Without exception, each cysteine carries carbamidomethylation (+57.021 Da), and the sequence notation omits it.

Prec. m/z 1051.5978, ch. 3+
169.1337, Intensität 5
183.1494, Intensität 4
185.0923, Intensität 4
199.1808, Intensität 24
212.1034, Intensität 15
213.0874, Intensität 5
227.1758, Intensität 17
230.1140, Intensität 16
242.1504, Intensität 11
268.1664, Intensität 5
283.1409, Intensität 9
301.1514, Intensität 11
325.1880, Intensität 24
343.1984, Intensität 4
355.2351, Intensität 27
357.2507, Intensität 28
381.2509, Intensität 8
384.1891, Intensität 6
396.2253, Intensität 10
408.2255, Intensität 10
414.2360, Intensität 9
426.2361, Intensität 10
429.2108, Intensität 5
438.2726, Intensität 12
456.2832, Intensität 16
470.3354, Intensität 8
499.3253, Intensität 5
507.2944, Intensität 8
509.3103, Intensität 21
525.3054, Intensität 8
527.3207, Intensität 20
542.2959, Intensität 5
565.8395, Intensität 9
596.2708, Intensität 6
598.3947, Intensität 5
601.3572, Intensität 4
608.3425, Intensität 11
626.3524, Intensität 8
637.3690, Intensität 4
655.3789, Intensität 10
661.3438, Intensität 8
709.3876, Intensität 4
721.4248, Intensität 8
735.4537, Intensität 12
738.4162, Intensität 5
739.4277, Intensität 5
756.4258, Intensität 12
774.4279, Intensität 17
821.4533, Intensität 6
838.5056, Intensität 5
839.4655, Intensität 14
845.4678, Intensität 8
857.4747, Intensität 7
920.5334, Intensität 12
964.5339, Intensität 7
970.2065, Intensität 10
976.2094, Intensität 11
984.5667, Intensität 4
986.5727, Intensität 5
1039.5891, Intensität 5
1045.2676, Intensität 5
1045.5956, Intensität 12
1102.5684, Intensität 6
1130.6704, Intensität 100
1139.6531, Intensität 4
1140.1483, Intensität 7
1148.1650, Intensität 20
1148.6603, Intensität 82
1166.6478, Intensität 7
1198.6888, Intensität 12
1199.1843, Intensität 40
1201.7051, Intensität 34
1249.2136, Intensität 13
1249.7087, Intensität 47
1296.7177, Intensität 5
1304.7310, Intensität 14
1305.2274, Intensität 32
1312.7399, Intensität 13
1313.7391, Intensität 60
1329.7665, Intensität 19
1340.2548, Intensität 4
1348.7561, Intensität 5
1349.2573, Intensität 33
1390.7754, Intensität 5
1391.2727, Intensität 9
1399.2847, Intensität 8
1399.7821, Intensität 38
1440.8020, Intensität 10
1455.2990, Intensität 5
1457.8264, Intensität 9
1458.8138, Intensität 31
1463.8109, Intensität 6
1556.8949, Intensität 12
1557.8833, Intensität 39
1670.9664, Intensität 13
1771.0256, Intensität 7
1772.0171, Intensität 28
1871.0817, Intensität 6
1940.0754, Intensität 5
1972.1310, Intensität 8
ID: IIQTAQTTPVQTVTIVQ[Deamidated]QAPLGQHQLPIK (0.95)
PTMs: deamidation on Q17; Mass error: +3.5 ppm; Bonds covered: 21 of 28; Source protein: Forkhead box protein K2 (FOXK2, Q01167); Order not fixed by the main ion series: P9-Q11, P20-L21, G22-Q23, P27-K29
Peak identities:
  357.2507 y(3)+
  470.3354 y(4)+
  598.3947 y(5)+
  735.4537 y(6)+
  920.5334 y(8)+
  1130.6704 y(10)+
  565.8395 y(10)++
  1201.7051 y(11)+
  601.3572 y(11)++
  1329.7665 y(12)+
  1458.8138 y(13)+
  1557.8833 y(14)+
  1670.9664 y(15)+
  1772.0171 y(16)+
  1871.0817 y(17)+
  1972.1310 y(18)+
  986.5727 y(18)++
  1148.6603 y(21)++
  1199.1843 y(22)++
  1249.7087 y(23)++
  1313.7391 y(24)++
  1349.2573 y(25)++
  1399.7821 y(26)++
  1463.8109 y(27)++
  976.2094 y(27)+++
  227.1758 b(2)+
  355.2351 b(3)+
  456.2832 b(4)+
  527.3207 b(5)+
  655.3789 b(6)+
  756.4258 b(7)+
  857.4747 b(8)+
  1312.7399 y(12)-NH3+
  1139.6531 y(21)-H2O++
  1140.1483 y(21)-NH3++
  1304.7310 y(24)-H2O++
  1305.2274 y(24)-NH3++
  1340.2548 y(25)-H2O++
  1390.7754 y(26)-H2O++
  1391.2727 y(26)-NH3++
  1455.2990 y(27)-NH3++
  438.2726 b(4)-H2O+
  509.3103 b(5)-H2O+
  637.3690 b(6)-H2O+
  738.4162 b(7)-H2O+
  839.4655 b(8)-H2O+
  199.1808 a(2)+
  499.3253 a(5)+
  1045.5956 parent-H2O+++
  212.1034 internal-QT-H2O
  230.1140 internal-QT
  242.1504 internal-IQ
  268.1664 internal-PLG
  283.1409 internal-QTA-H2O
  301.1514 internal-QTA
  325.1880 internal-PVQ
  343.1984 internal-IQT
  396.2253 internal-PLGQ
  414.2360 internal-IQTA
  426.2361 internal-TPVQ
  429.2108 internal-QTAQ
  525.3054 internal-PVQTV
  626.3524 internal-PVQTVT
  661.3438 internal-PLGQHQ

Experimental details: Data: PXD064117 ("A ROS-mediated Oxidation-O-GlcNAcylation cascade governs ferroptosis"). Material from Homo sapiens was analysed. Sample conditions: material: immunoprecipitated FOXK2 protein; extract: FOXK2 immunoprecipitation, S-Trap digest. Enzyme: trypsin. The peptide ions were fragmented by HCD; the mass spectrometer was Orbitrap Fusion Lumos.